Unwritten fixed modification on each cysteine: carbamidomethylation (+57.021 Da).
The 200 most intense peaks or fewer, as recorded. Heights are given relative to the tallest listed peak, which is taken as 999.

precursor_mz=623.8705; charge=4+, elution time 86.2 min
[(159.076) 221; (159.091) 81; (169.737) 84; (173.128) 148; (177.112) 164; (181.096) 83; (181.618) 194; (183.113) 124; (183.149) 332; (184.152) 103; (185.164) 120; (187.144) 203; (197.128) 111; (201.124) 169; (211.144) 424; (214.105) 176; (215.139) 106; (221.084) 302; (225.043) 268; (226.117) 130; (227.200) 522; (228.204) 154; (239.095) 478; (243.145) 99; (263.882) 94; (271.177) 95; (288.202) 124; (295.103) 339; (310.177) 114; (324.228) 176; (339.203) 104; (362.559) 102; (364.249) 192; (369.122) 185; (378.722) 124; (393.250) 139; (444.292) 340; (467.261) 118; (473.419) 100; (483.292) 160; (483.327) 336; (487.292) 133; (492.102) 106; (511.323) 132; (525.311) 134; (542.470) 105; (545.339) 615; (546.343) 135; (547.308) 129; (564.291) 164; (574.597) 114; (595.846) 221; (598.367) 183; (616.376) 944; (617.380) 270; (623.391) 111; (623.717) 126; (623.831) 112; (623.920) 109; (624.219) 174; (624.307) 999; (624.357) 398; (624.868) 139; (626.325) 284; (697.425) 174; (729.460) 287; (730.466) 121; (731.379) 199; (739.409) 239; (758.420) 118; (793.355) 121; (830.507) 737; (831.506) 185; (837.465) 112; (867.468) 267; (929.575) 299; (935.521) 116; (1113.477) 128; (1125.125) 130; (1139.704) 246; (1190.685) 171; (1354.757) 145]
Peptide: SANKPQLQPLIYPLVTIATGVIR (confidence 0.99)
PTMs: none | Elemental formula: C115H194N30O31 | Theoretical neutral mass: 2491.4526 Da | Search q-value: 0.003 | From protein: Nucleolar complex protein 2 (Noc2, Q9VIF0) | Residues: 439-461 | Neutral mass: 2491.453 Da | Termini: one end was not made by the enzyme | Residues whose order the peaks leave open: S1-A2, N3-Q6, P9-I11, P13-L14, G20-V21, I22-R23
Identified fragments: 159.076 (b2); 271.177 (y2-NH3); 288.202 (y2); 324.228 (int PLI); 339.203 (int PQL); 444.292 (y4); 467.261 (int PQLQ); 487.292 (int PLIY); 545.339 (y5); 546.343 (y5 iso1); 595.846 (b11++); 598.367 (y6-H2O); 616.376 (y6); 617.380 (y6 iso1); 626.325 (b6); 697.425 (int PLIYPL); 729.460 (y7); 730.466 (y7 iso1); 739.409 (b7); 830.507 (y8); 831.506 (y8 iso1); 867.468 (b8); 929.575 (y9); 1139.704 (y11); 1190.685 (b11)

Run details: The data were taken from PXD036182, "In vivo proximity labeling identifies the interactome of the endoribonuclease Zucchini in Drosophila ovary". Origin (species): Drosophila melanogaster. Recorded for this sample: material: ovary; genotype: transgenic Zucchini-TurboID; treatment: bait: Zucchini-TurboID; extract: streptavidin-enriched biotinylated peptides. Protein digestion was performed with trypsin. Peptides were fragmented with HCD and the spectra were recorded on Orbitrap Eclipse.